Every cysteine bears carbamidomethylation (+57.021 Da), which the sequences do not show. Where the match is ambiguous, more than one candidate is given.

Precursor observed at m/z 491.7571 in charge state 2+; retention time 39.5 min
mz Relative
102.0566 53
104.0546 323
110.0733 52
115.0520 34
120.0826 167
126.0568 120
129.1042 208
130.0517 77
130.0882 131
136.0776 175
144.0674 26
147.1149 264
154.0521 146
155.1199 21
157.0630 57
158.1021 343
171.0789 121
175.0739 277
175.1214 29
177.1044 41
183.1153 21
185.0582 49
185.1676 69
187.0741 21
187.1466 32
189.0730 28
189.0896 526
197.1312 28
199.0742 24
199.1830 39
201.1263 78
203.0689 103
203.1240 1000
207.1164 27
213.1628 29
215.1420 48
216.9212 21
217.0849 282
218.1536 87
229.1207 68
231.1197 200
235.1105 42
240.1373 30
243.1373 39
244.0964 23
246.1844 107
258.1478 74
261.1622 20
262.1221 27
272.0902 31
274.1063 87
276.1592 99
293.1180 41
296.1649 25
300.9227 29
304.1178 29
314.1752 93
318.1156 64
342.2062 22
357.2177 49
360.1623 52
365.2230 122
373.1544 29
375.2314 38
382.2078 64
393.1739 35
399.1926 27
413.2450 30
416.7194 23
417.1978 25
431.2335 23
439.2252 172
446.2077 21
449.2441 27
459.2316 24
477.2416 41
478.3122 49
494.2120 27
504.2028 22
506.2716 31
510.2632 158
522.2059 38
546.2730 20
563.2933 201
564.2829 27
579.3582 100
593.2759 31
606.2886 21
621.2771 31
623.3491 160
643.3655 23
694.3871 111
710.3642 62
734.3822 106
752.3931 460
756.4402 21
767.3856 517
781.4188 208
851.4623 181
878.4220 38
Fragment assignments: y(1) +K (147.11) | y(2) +E (276.16) | y(3) +Y (439.23) | y(4) +A (510.26) | y(5) +L (623.35) | y(6) +E (752.39) | y(7) +V (851.46) | b(2) +MV (231.12) | b(3) +E (360.16) | y(1)-18 (129.10) | y(1)-17 (130.09) | y(2)-18 (258.15) | y(6)-18 (734.38) | a(2) (203.12) | int ELA-18 (296.16) | int ELA (314.18) | int VEL (342.21) | int VELA (413.25) | int ELAY (477.24) | E immonium (102.06) | M immonium (104.05) | Y immonium (136.08)
Peptide call: MVELAYEK (secure)
Chemical formula: C44H71N9O14S
Calculated monoisotopic mass: 981.4841 Da
Precursor error: +15.8 ppm
Bond coverage: 7 of 7
Protein match: UPF0223 protein RAK27_16765 (RAK27_16765, A0AAW9K9N3)
Organism: Carnobacterium maltaromaticum
Order taken from the database: none
Apparently also in the isolation window: SEGFGMEVK (2+, m/z 492.24): b(2) (217.08) | y(2) (246.18) | b(3) (274.11) | y(3) (375.23) | y(4) (506.27) | y(5) (563.29) | y(6) (710.36) | y(7) (767.39)

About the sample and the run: Experimental condition: material: bacterial cells; medium: meat simulation medium; time: exponential growth phase. Peptides were produced with trypsin as the protease. Measured on Q Exactive HF-X (HCD).